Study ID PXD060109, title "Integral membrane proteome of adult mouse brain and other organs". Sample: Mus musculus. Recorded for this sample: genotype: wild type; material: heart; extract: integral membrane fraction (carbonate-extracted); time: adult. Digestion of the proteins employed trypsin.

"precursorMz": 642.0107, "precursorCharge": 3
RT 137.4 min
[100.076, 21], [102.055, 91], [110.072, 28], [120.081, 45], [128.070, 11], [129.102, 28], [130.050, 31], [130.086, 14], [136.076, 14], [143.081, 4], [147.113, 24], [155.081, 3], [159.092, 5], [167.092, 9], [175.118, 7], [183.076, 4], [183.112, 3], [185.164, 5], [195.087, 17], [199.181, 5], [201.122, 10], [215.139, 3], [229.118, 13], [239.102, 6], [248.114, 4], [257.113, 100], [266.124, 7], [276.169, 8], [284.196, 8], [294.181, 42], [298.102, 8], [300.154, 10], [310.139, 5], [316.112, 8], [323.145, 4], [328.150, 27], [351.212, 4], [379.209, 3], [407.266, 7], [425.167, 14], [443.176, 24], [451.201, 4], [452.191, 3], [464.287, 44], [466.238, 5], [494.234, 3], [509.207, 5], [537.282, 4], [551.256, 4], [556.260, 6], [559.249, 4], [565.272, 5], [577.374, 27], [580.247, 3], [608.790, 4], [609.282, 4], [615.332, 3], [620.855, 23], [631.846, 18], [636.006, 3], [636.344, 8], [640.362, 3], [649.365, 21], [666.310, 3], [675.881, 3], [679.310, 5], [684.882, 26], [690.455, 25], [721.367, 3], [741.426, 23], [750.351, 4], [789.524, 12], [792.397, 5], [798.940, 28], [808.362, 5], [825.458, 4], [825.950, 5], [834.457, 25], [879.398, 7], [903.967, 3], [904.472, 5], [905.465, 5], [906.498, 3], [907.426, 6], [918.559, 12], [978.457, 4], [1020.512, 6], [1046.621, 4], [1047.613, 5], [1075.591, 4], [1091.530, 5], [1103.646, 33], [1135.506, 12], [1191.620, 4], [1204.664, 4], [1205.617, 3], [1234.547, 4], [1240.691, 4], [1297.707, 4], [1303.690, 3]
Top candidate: (fo)-VEADLAGHGQEVLIGLFK (likely, 75%)
Precursor neutral mass: 1923.010 Da
Assignments: 100.076 -> a1+ | 102.055 -> immonium E | 110.072 -> immonium H | 120.081 -> immonium F | 128.070 -> b1+ | 129.102 -> y1-H2O+ | 130.086 -> y1-NH3+ | 147.113 -> y1+ | 167.092 -> int GH-CO | 195.087 -> int GH | 229.118 -> a2+ | 239.102 -> b2-H2O+ | 257.113 -> b2+ | 266.124 -> int AGH | 276.169 -> y2-H2O+ | 284.196 -> int LIG | 294.181 -> y2+ | 298.102 -> int EAD-H2O | 300.154 -> a3+ | 310.139 -> b3-H2O+ | 316.112 -> int EAD | 323.145 -> int HGQ | 328.150 -> b3+ | 379.209 -> int LAGH | 407.266 -> y3+ | 425.167 -> b4-H2O+ | 443.176 -> b4+ | 452.191 -> int HGQE | 464.287 -> y4+ | 556.260 -> b5+ | 559.249 -> b11-H2O++ | 577.374 -> y5+ | 609.282 -> b6-H2O+ | 620.855 -> y11++ | 636.006 -> precursor-H2O+++ | 636.344 -> precursor-H2O+++ M+1 | 640.362 -> y12-H2O++ | 649.365 -> y12++ | 666.310 -> b7-H2O+ | 675.881 -> y13-H2O++ | 684.882 -> y13++ | 690.455 -> y6+ | 741.426 -> y14++ | 789.524 -> y7+ | 798.940 -> y15++ | 825.458 -> y16-H2O++ | 825.950 -> y16-NH3++ | 834.457 -> y16++ | 918.559 -> y8+ | 1046.621 -> y9+ | 1103.646 -> y10+ | 1135.506 -> b11+ | 1240.691 -> y11+